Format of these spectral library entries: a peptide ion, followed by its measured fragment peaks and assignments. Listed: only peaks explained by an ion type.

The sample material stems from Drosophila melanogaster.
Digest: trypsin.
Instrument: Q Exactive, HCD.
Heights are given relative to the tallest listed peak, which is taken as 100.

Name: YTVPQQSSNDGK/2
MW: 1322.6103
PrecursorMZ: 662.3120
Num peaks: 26
101.071 9 Imm-Q
129.102 31 y1-H2O
130.087 7 y1-NH3
136.076 46 Imm-Y
147.113 11 y1
201.123 8 int. TV
204.134 18 y2
226.118 30 int. PQ
237.123 28 a2
247.107 93 b2-H2O
265.118 32 b2
346.176 22 b3-H2O
354.177 12 int. PQQ
423.190 8 y8-H2O^2
472.206 12 y9-NH3^2
480.722 68 y9^2
520.232 17 y5
607.266 23 y6
717.314 7 y7-H2O
718.300 15 y7-NH3
735.330 27 y7
846.349 15 y8-NH3
863.378 7 y8
943.410 9 y9-NH3
960.438 100 y9
1059.501 14 y10
Posterior probability: 0.99

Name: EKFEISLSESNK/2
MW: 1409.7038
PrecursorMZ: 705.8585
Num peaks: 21
120.081 16 Imm-F
129.102 100 y1-H2O
130.086 8 y1-NH3
147.113 12 y1
201.124 5 int. IS
240.134 54 b2-H2O
258.143 11 b2
261.155 9 y2
277.117 11 int. FE
348.187 15 y3
387.202 12 b3-H2O
405.213 19 b3
477.231 8 y4
516.243 9 b4-H2O
564.262 21 y5
677.348 9 y6
696.852 6 precursor-H2O^2
764.377 35 y7
877.460 21 y8
1006.504 19 y9
1153.573 31 y10
Posterior probability: 0.99

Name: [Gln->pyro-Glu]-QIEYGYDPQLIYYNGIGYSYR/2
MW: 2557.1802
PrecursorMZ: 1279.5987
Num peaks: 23
197.128 9 a2
225.123 9 b2
226.119 39 int. PQ
339.203 39 int. PQL
341.146 9 int. DPQ
354.166 23 b3
425.215 10 y3
452.285 13 int. PQLI
454.229 9 int. DPQL
499.182 28 int. YGYD
517.228 18 b4
574.251 35 b5
645.299 34 y5
815.406 31 y7
929.450 20 y8
1092.511 42 y9
1190.530 15 b10
1255.575 100 y10
1368.661 37 y11
1481.755 13 y12
1482.750 14 y12 iso1
1706.857 43 y14
1707.850 52 y14 iso1
Posterior probability: 0.99

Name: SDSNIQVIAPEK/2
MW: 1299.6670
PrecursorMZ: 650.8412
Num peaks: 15
129.102 31 y1-H2O
130.086 11 y1-NH3
147.113 24 y1
175.072 18 a2
203.066 30 b2
373.209 100 y3
386.130 17 b4-H2O
404.140 16 b4
444.245 61 y4
517.226 10 b5
557.331 21 y5
628.259 10 b6-NH3
656.401 21 y6
767.429 21 y7-NH3
784.455 37 y7
Posterior probability: 0.99

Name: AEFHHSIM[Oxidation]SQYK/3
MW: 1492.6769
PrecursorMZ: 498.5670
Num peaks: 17
110.072 100 Imm-H
120.081 78 Imm-F
129.103 83 y1-H2O
130.087 45 y1-NH3
136.076 55 Imm-Y
147.113 47 y1
173.093 72 a2
201.088 31 b2
257.140 15 int. FH-CO
285.135 46 int. FH
310.177 24 y2
573.777 19 y9^2
608.302 19 y5-CH4SO
672.299 21 y5
808.426 19 y7-CH4SO
945.483 20 y8-CH4SO
1009.476 16 y8
Posterior probability: 0.99